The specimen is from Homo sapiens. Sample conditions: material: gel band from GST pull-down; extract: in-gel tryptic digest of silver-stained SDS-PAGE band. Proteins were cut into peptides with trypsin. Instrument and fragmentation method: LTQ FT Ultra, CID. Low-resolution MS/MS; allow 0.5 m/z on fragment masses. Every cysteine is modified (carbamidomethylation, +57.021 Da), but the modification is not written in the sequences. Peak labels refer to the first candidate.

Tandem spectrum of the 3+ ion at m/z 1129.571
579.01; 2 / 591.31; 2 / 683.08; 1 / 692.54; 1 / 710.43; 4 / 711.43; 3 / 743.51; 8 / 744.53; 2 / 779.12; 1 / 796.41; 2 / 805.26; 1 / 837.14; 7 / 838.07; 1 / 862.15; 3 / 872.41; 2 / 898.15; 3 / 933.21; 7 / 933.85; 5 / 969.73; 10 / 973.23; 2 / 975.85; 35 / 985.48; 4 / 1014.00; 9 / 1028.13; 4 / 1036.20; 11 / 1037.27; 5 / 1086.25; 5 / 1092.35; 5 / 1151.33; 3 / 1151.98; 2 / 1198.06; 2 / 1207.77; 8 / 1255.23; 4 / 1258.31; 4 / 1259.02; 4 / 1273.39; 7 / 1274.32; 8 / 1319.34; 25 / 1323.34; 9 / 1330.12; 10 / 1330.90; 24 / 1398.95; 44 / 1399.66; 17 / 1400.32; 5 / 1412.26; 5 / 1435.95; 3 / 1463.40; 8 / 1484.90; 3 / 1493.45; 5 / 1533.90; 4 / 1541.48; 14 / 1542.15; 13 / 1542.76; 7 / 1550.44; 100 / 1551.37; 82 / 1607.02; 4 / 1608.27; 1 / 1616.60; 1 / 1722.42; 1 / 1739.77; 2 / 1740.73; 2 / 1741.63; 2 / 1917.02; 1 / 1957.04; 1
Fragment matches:
m/z 743.51: y7
m/z 872.41: y8
m/z 985.48: y9
m/z 837.14: y15²⁺
m/z 1151.33: y21²⁺
m/z 1207.77: y22²⁺
m/z 1273.39: y23²⁺
m/z 1330.12: y24²⁺
m/z 1398.95: y25²⁺
m/z 975.85: y26³⁺
m/z 591.31: b5
m/z 1036.20: b18²⁺
m/z 1258.31: b22²⁺
m/z 1550.44: b28²⁺
m/z 1607.02: b29²⁺
m/z 969.73: y26-H2O³⁺
m/z 710.43: b6-H2O
m/z 1541.48: b28-H2O²⁺
m/z 1542.15: b28-NH3²⁺
m/z 1014.00: y18²⁺ or y27³⁺
m/z 744.53: y7 isotope
Possible sequences:
1) YIADKHNMLGGCPKERAEISMLEGAVLDIR (0.99)
Chemical formula: C145H240N42O45S3
Calculated monoisotopic mass: 3385.6945 Da
Source protein: Glutathione S-transferase class-mu 26 kDa isozyme (P08515)
Protein positions: 74-103
Organism: Schistosoma japonicum